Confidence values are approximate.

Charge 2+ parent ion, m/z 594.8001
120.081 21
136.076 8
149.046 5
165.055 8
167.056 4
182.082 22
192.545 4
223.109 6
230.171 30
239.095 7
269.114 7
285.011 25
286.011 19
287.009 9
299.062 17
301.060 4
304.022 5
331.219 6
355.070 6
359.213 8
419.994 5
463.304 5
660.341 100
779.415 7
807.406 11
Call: [TMT6plex]-EVSDFISY (confidence 0.98)
Formula: C52[13C]4H82N9[15N]O18
Calculated monoisotopic mass: 1187.5913 Da
Precursor mass error: -4.8 ppm
Intensity explained: 63%
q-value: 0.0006
From protein: Protein disulfide-isomerase (pdia3, A0A8M1NXI0)
Protein positions: 462-469
Taxon: Danio rerio
Observed mass: 1187.586 Da
Explained peaks:
120.08  imm F
136.08  imm Y
182.08  y1
230.17  whole tag
269.11  y2
331.22  a1
359.21  b1
660.34  b4
779.42  a5
807.41  b5

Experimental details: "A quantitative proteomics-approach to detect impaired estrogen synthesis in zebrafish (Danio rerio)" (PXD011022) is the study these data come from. Sample organism: Danio rerio. Sample details: material: liver; time: 21 days exposure. The protease here was trypsin. The spectra were recorded on Q Exactive.